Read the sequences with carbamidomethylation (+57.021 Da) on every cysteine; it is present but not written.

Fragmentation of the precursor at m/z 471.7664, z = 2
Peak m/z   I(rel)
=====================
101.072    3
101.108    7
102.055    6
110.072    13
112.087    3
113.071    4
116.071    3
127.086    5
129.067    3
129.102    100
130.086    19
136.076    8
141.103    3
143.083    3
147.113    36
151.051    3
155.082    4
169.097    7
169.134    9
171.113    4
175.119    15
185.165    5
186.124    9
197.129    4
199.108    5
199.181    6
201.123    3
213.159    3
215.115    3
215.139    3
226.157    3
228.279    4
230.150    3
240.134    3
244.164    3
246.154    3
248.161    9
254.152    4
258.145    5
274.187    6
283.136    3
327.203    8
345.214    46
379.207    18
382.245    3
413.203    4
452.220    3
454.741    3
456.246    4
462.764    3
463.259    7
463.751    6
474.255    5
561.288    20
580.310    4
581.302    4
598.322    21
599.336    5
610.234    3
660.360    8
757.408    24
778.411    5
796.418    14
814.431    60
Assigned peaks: y1 at 147.11, y2 at 248.16, y3 at 345.21, y4 at 474.26, y5 at 561.29, y6 at 660.36, y7 at 757.41, y7++ at 379.21, y8 at 814.43, b2 at 186.12, b4 at 382.25, b6 at 598.32, b8 at 796.42, y1-H2O at 129.10, y1-NH3 at 130.09, y2-H2O at 230.15, y3-H2O at 327.20, y4-H2O at 456.25, b2-NH3 at 169.10, b6-H2O at 580.31, b6-NH3 at 581.30, b8-H2O at 778.41, a1 at 101.11, prec-H2O++ at 462.76, prec-NH3++ at 463.26, int. GP-CO at 127.09, int. GP at 155.08, int. PV-CO at 169.13, int. PT-CO at 171.11, int. PV at 197.13, int. PT at 199.11, int. GPV at 254.15, int. PVSE at 413.20, immonium E at 102.06
Candidates:
- KGPVSEPTK (very high, 99%)
Formula: C41H71N11O14
Calculated mass: 941.5182 Da
Error: +0.1 ppm
Bonds covered: 8 of 8
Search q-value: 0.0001
Protein match: Uncharacterized protein (101735445, A0A8R1WHE0)
Taxon: Bombyx mori
Observed mass: 941.518 Da
Order not shown by the fragments: none

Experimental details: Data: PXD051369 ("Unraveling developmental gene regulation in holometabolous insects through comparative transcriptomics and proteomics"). The sample derives from Bombyx mori. Sample details: material: whole animal; time: egg, freshly laid (white); stage: egg. For digestion, trypsin was used. Mass spectrometer: Orbitrap Exploris 480. Fragmentation method: HCD.